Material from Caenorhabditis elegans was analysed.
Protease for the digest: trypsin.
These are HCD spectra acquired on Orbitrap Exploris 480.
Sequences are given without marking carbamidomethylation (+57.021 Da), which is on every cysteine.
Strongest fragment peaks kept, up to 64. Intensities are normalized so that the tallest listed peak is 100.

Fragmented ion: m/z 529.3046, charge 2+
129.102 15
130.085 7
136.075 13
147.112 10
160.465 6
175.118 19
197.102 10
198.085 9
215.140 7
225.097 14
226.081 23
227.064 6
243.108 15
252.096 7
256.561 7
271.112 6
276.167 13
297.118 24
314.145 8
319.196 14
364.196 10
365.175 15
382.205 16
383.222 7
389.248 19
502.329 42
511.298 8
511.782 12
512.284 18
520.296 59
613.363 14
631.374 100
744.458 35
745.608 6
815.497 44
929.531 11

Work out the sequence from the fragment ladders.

The neutral mass is 1056.595 Da for the 2+ precursor at m/z 529.3046.

y ladder, starting at 19.018 for water plus a proton, read from the C-terminus:
y1 175.118: +156.100 = R
y2 276.167: +101.049 = T
y3 389.248: +113.081 = L/I
y4 502.329: +113.081 = L/I
y5 631.374: +129.045 = E
y6 744.458: +113.084 = L/I
y7 815.497: +71.039 = A
y8 929.531: +114.034 = N
MH+ minus the last y ion: 128.07 = Q

b series, N-terminal end first, starting from the mass of a proton (1.007):
b2 243.108: +242.101 = a gap, perhaps N + Q
b3 314.145: +71.037 = A

The peptide in the match is QNAIELLTR, at 1056.593 Da by calculation. The ladders do not distinguish L from I.

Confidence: 99%
Peak labels:
175.118	y1
215.140	int. LT
225.097	b2-H2O
226.081	b2-NH3
243.108	b2
276.167	y2
297.118	b3-NH3
314.145	b3
389.248	y3
502.329	y4
520.296	p-H2O(2+)
613.363	y5-H2O
631.374	y5
744.458	y6
815.497	y7
929.531	y8